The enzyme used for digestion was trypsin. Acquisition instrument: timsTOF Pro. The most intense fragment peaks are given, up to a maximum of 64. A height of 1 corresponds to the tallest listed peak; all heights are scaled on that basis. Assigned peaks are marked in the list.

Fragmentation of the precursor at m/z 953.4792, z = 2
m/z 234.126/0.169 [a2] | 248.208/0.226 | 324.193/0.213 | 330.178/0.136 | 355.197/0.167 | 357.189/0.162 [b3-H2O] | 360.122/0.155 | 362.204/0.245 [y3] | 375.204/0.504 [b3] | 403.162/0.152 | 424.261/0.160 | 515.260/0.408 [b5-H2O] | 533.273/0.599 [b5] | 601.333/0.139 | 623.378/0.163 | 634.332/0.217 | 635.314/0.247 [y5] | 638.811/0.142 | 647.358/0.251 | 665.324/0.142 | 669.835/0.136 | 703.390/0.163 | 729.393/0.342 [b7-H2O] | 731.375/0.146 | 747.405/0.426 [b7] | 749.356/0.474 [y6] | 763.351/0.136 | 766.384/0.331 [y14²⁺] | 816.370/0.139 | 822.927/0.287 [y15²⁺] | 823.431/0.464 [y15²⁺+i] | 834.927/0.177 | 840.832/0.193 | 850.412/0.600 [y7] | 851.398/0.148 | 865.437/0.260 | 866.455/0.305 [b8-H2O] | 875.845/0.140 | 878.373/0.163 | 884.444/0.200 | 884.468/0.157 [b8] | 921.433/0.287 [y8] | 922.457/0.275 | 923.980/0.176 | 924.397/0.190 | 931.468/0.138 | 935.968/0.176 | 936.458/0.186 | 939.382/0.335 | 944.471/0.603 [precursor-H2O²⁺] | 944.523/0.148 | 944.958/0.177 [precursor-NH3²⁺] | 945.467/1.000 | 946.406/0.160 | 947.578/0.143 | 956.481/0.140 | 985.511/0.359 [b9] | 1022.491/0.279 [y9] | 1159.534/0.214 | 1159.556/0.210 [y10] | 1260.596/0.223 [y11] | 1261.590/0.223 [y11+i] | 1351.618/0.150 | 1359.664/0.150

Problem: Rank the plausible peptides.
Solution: NFISALTHTATNSWNTK - 0.99

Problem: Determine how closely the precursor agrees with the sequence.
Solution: Against the calculated m/z of 953.4763, the error is +3.0 ppm.